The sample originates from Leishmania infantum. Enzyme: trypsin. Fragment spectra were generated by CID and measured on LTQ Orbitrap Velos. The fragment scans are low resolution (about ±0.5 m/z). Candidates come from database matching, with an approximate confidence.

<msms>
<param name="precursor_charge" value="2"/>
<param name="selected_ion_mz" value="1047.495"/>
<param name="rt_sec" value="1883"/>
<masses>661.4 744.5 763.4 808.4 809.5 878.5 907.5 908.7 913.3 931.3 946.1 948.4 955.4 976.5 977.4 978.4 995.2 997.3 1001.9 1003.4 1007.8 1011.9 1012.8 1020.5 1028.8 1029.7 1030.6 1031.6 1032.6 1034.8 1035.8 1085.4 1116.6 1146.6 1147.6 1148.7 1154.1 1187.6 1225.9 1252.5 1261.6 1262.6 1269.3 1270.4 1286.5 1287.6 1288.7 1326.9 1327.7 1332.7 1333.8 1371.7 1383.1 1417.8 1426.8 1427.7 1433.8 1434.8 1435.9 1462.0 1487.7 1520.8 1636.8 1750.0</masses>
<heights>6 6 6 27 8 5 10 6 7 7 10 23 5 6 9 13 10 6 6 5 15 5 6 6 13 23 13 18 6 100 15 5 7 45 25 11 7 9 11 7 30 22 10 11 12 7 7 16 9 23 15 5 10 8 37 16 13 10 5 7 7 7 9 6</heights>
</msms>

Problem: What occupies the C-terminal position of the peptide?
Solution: Lysine, symbol K.

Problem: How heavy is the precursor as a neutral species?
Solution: (m/z − 1.00728) × 2 = 2092.975 Da.

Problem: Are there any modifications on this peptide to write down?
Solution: Yes. Mods: carbamidomethylation on C3.

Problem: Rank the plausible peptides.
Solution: ANC(+57.02)IDSTADPAAVFASEVQK
How sure: almost certain

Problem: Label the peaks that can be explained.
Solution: 1146.6 y11; 1261.6 y12; 808.4 y7; 1147.6 y11 13C; 948.4 b9; 1332.7 y13; 1262.6 y12 13C; 1031.6 y10-H2O; 1333.8 y13 13C; 1433.8 y14; 1286.5 b13; 907.5 y8; 1434.8 y14 13C; 946.1 y18-H2O²⁺; 1187.6 b12; 809.5 y7 13C; 931.3 b9-NH3; 1487.7 b15-NH3; 1116.6 b11; 1520.8 y15; 1287.6 b13 13C; 908.7 y8 13C

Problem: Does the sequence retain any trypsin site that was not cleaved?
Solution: It has none.

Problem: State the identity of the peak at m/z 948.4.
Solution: That's b9 at m/z 948.4, in other words the first 9 residues (ANCIDSTAD), charge 1+.

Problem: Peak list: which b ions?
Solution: b9, b11, b12 and b13.

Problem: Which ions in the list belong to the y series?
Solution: y7, y8, y11, y12, y13, y14 and y15.